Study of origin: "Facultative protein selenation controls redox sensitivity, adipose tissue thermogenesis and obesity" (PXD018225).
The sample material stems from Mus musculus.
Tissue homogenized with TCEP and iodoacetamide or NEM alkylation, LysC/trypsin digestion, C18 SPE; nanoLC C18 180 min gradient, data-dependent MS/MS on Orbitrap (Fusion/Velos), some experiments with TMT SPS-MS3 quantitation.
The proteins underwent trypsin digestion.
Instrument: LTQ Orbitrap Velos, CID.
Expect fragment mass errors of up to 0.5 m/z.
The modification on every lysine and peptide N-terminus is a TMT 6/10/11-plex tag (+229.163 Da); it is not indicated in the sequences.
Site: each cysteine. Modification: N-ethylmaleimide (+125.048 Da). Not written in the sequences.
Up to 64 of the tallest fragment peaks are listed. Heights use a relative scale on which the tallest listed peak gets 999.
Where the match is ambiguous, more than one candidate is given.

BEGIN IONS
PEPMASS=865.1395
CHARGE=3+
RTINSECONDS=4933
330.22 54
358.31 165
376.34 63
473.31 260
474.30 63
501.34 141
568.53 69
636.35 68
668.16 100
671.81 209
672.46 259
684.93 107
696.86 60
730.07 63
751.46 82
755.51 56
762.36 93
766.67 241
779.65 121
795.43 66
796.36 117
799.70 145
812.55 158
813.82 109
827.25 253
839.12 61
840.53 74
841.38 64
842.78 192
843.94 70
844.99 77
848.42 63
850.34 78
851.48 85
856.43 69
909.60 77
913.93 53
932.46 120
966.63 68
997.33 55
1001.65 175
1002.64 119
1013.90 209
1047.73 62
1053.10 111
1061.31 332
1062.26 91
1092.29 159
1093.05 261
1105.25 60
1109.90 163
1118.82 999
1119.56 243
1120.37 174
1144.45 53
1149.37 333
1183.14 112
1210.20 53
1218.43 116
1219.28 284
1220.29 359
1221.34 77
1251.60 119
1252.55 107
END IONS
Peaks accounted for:
330.22: a1+
358.31: b1+ or y1-H2O+
376.34: y1+
473.31: y2+
474.30: y2+ isotope
501.34: y6++
568.53: b3+
671.81: y8++
812.55: y3-H2O+
844.99: b12-H2O++
932.46: y12++
1001.65: y6+
1002.64: y6+ isotope
1013.90: y13++
1061.31: b14++
1109.90: b15++ or y15-H2O++
1118.82: y15++
1119.56: b7-NH3+
1120.37: b7-NH3+ isotope
1251.60: b8+
1252.55: b8+ isotope
Match: QPLYEFEDCLGGGKPK
Probability: 0.90
Mods: only the fixed ones | Monoisotopic mass: 2592.3866 Da | Matched intensity: 44% | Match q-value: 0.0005 | Protein match: Ubiquitin-like modifier-activating enzyme ATG7 (Atg7, Q9D906) | Precursor neutral mass: 2592.397 Da | Residues whose order the peaks leave open: P2-L3, E5-D8, C9-L10, G11-K14